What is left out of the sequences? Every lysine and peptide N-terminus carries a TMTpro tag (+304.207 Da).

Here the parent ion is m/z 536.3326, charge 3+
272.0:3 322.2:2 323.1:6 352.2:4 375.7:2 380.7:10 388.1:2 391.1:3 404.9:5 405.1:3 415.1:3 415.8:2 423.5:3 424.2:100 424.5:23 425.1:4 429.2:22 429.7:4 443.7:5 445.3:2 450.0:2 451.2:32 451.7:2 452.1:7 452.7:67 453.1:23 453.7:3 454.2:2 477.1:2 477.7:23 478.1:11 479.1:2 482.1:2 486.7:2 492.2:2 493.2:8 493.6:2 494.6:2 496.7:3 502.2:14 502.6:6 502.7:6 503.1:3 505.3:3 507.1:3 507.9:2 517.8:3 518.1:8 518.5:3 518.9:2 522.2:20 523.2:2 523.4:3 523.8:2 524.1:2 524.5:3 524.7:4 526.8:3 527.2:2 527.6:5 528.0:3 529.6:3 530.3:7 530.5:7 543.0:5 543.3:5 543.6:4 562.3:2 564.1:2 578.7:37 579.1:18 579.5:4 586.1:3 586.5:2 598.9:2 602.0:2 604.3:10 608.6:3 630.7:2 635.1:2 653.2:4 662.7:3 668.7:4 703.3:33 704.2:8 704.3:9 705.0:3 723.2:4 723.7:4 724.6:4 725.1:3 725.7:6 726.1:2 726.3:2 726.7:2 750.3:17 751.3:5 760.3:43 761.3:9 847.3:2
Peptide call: VTVVGPPMAK
ID confidence: 99%
Modifications: only the fixed ones; Mass error: -0.8 ppm; Matched intensity: 57%; Protein match: KHDC1-like protein (KHDC1L, Q5JSQ8); Location: 69-78; Protein's organism: Homo sapiens; Observed mass: 1605.976 Da
Peak assignments: 424.2 y5^2 | 452.7 y6^2 | 760.3 b5 | 578.7 b9^2 | 703.3 b4 | 451.2 y1 | 477.7 b7^2 | 429.2 b6^2 | 522.2 y2 | 750.3 y4 | 502.2 y7^2 | 380.7 b5^2 | 604.3 b3 | 761.3 b5 iso1 | 704.2 b4 iso1 | 751.3 y4 iso1 | 523.2 y2 iso1

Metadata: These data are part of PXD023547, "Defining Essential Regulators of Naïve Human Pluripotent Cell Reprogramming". The sample material stems from Homo sapiens. Conditions of this sample: material: pluripotent stem cell chromatin; extract: anti-PCGF3+5 chromatin immunoprecipitation (RIME). Digest: trypsin. Instrument: Orbitrap Fusion Lumos, CID. Fragment tolerance: 0.5 m/z.